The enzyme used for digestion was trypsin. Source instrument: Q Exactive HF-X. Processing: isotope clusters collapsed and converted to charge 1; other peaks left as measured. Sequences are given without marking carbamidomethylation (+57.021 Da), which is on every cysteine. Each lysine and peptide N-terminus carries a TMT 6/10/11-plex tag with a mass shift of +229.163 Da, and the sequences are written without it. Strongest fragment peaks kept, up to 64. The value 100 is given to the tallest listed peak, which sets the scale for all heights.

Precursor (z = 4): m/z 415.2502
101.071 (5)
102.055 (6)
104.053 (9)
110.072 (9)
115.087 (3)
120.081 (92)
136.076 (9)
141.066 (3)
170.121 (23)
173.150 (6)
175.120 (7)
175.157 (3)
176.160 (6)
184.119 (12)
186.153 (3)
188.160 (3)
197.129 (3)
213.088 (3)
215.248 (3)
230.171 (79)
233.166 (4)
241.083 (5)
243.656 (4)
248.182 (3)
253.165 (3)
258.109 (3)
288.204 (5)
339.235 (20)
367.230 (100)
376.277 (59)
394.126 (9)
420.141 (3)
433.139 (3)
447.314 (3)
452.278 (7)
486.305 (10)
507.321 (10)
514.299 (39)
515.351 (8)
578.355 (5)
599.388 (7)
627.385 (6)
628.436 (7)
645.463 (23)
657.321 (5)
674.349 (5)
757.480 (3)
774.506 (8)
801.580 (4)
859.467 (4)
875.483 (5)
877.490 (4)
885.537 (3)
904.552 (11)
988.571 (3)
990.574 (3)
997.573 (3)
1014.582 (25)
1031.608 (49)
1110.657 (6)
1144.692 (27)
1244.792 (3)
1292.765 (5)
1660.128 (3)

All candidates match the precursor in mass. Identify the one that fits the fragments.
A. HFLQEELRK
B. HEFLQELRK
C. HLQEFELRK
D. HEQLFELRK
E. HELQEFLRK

The peptide is HFLQEELRK (A).

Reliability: 0.99
Peak annotations:
* 101.071 = Q immonium
* 102.055 = E immonium
* 110.072 = H immonium
* 120.081 = F immonium
* 184.119 = b(1)++
* 230.171 = cleaved tag
* 258.109 = internal QE
* 339.235 = a(1)
* 367.230 = b(1)
* 376.277 = y(1)
* 452.278 = y(5)++
* 486.305 = a(2)
* 514.299 = b(2)
* 515.351 = y(2)-NH3
* 599.388 = a(3)
* 627.385 = b(3)
* 628.436 = y(3)-NH3
* 645.463 = y(3)
* 757.480 = y(4)-NH3
* 774.506 = y(4)
* 885.537 = y(5)-H2O
* 1014.582 = y(6)-NH3
* 1031.608 = y(6)
* 1144.692 = y(7)